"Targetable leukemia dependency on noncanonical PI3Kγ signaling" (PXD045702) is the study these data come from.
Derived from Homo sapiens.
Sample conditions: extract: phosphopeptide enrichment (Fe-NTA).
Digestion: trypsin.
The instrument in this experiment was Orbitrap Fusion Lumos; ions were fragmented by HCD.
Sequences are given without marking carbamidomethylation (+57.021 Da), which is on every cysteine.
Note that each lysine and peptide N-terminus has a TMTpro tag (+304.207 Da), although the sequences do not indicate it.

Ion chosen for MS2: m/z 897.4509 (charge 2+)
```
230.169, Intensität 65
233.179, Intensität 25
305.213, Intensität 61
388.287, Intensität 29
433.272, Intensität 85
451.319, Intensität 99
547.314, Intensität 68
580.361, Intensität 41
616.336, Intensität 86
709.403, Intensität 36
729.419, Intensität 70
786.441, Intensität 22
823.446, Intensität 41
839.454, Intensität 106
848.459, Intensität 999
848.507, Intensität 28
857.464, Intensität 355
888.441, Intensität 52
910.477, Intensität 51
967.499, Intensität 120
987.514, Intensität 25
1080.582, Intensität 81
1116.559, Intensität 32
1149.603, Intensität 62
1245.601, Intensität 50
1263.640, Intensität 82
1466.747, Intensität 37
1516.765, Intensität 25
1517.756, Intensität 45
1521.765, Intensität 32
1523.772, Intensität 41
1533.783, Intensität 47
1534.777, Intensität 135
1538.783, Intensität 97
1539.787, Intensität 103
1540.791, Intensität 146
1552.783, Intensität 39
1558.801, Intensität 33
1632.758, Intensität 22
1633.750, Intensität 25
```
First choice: QNS[+79.9663]LGSNEEK
Match probability: 0.99
Chemical formula: C59[13C]14H123N16[15N]4O29P; Precursor mass error: +1.1 ppm; Explained intensity: 60%; Cleavages seen: 9 of 9; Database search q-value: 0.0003; Source protein: WW domain-binding protein 4 (WBP4, O75554); Protein positions: 275-284; Protein's organism: Homo sapiens; Observed mass: 1792.887 Da
Ion assignments: 305.213 intact tag, 433.272 b1, 451.319 y1, 547.314 b2, 580.361 y2, 616.336 b3-98, 709.403 y3, 729.419 b4-98, 786.441 b5-98, 823.446 y4, 848.459 precursor-98^2, 888.441 precursor-18^2, 910.477 y5, 967.499 y6, 987.514 b7-98, 1080.582 y7, 1116.559 b8-98, 1149.603 y8-98, 1245.601 b9-98, 1263.640 y9-98